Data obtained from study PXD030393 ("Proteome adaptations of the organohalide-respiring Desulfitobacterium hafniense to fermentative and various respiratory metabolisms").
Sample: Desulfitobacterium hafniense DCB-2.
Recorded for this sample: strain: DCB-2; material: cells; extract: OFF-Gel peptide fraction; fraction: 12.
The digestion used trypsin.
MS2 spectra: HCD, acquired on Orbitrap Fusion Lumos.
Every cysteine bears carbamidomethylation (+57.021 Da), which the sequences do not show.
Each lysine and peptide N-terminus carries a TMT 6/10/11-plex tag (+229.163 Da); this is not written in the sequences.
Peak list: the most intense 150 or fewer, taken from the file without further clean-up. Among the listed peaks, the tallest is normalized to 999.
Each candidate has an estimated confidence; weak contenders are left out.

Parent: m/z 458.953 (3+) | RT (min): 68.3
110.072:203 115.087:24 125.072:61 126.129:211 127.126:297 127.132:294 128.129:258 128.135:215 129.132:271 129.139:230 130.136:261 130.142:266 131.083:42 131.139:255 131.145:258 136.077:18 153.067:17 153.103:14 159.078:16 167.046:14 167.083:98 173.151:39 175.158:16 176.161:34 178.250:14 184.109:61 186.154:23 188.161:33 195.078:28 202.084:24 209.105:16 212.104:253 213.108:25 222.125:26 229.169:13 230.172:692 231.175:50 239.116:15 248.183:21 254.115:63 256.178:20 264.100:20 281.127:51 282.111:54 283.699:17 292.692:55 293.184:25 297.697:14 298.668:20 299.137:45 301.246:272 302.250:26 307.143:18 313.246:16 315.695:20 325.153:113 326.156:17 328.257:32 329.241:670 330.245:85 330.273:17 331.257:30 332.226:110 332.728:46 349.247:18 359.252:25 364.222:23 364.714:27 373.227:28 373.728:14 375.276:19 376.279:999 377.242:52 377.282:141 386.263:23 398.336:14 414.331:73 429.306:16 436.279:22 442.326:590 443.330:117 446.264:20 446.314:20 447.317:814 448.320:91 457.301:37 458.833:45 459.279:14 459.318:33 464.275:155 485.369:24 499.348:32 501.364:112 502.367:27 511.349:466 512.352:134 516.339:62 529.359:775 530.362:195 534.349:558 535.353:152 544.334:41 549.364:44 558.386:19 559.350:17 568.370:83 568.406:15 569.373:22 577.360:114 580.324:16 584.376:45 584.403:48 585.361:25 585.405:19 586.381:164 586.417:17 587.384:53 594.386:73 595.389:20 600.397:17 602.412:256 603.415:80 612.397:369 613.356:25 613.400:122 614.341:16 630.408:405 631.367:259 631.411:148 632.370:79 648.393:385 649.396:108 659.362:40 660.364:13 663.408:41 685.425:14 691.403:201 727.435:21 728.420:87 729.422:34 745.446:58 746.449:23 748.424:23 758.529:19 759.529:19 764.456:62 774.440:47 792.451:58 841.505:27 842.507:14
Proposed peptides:
1. VLSTPNSAK: firm, 99%
Mods: only the fixed ones | Molecular formula: C55[13C]8H109N13[15N]2O18 | Monoisotopic mass: 1373.8284 Da | Share of listed intensity explained: 79% | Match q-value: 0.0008 | Taxon: Desulfitobacterium hafniense | Residues whose order the peaks leave open: none
Peak annotations: tag reporter = 126.129, tag reporter = 127.126, tag reporter = 127.132, tag reporter = 128.129, tag reporter = 128.135, tag reporter = 129.132, tag reporter = 129.139, tag reporter = 130.136, tag reporter = 130.142, internal SA-CO = 131.083, tag reporter = 131.139, tag reporter = 131.145, internal SA = 159.078, internal PN-CO = 184.109, internal NS = 202.084, internal PN = 212.104, internal PN M+1 = 213.108, tag ion = 230.172, tag ion M+1 = 231.175, internal PNS-H2O = 281.127, internal PNS = 299.137, a1 = 301.246, a1 M+1 = 302.250, y4-H2O++ = 315.695, b1 = 329.241, b1 M+1 = 330.245, y1-NH3 = 359.252, y5-H2O++ = 364.222, y5-NH3++ = 364.714, y5++ = 373.227, y5++ M+1 = 373.728, y1 = 376.279, y1 M+1 = 377.282, a2 = 414.331, y2-H2O = 429.306, b2 = 442.326, b2 M+1 = 443.330, y2 = 447.317, y2 M+1 = 448.320, a3 = 501.364, a3 M+1 = 502.367, b3-H2O = 511.349, b3-H2O M+1 = 512.352, y3-H2O = 516.339, b3 = 529.359, b3 M+1 = 530.362, y3 = 534.349, y3 M+1 = 535.353, a4 = 602.412, a4 M+1 = 603.415, b4-H2O = 612.397, b4-H2O M+1 = 613.400, b4 = 630.408, y4-NH3 = 631.367, b4 M+1 = 631.411, y4-NH3 M+1 = 632.370, y4 = 648.393, y4 M+1 = 649.396, y5-H2O = 727.435, y5-NH3 = 728.420, y5-NH3 M+1 = 729.422, y5 = 745.446, y5 M+1 = 746.449, b6 = 841.505, b6 M+1 = 842.507
Apparently also in the isolation window: FSLNTHAK/3 at m/z 459.28, with b2 = 464.275, b3 = 577.360, y3 = 584.376, y4 = 685.425, b4 = 691.403, b5 = 792.451